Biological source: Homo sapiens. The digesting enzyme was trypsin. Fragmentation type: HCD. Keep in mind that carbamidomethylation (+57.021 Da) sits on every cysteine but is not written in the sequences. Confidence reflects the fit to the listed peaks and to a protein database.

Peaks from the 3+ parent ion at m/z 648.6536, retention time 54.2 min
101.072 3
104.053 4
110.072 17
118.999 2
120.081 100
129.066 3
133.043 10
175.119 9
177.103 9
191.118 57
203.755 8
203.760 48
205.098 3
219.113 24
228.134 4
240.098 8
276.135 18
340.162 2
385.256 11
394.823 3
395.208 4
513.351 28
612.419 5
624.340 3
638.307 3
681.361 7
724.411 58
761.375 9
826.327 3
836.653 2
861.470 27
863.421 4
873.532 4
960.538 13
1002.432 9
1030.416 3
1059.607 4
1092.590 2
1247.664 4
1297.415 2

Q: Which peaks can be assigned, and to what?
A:
mz,ion
120.081,F immonium
724.411,y6
191.118,a2
861.470,y7
219.113,b2
276.135,b3
110.072,H immonium
960.538,y8
385.256,y3
133.043,C(cam) immonium
761.375,y13++
177.103,FG-CO internal
175.119,y1
681.361,y12++
104.053,M immonium
1059.607,y9
1247.664,y11
863.421,y15++
205.098,FG internal
624.340,y11++
101.072,Q immonium
340.162,PQN internal

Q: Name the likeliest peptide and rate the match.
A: AFGFCNGMVVHPQNPLR (0.99)

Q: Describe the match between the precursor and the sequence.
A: Calc. m/z 648.6504, error +4.9 ppm.

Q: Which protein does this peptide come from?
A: Transcriptional activator GLI3 (GLI3, P10071), residues 1190 to 1206.